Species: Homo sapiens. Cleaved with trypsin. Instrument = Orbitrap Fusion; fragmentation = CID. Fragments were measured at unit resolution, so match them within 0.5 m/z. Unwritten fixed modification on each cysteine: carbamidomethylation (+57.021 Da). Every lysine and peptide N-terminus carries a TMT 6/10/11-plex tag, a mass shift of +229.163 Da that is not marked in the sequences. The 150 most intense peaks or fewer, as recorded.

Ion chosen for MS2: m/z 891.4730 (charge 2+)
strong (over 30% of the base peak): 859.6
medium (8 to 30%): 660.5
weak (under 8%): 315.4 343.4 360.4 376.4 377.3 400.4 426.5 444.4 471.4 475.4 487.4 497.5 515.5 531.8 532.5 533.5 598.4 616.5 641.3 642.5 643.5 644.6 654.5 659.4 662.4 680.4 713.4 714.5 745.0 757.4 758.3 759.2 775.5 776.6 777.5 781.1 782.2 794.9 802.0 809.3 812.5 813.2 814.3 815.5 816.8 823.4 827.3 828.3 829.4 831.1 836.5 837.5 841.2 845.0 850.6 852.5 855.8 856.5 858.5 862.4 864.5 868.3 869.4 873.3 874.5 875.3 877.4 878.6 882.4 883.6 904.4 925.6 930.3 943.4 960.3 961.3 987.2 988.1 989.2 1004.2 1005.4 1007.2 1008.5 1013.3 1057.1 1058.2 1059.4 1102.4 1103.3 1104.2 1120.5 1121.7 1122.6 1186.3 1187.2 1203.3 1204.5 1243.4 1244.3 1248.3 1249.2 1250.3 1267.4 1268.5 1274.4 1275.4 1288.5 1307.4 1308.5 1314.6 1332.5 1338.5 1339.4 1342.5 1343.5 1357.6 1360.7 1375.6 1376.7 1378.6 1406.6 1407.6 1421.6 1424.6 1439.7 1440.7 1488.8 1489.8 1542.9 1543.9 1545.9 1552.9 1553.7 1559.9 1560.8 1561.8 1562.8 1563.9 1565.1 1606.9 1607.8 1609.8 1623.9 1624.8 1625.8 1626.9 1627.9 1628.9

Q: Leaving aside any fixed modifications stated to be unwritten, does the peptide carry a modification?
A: Yes, the peptide is modified: oxidation on M4.

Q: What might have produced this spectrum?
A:
* ITAM[Oxidation]DTEDQGVK: 0.99

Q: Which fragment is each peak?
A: 376.4 is y1 +K | 660.5 is y4 +QGV | 775.5 is y5 +D | 1439.7 is y11 | 777.5 is b5 | 1122.6 is b8 +TED | 643.5 is y4-NH3 | 850.6 is a6 | 882.4 is precursor-H2O^2+ | 377.3 is y1 M+1 | 644.6 is y4-NH3 M+1 | 776.6 is y5 M+1 | 1440.7 is y11 M+1

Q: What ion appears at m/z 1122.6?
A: Identity of m/z 1122.6: b8 - the first 8 residues (ITAMDTED), charge 1+.

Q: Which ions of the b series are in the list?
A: b5 and b8.

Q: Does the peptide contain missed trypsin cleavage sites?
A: No missed cleavages.

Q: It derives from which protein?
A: Ran-binding protein 3 (RANBP3, Q9H6Z4), residues 475 to 486.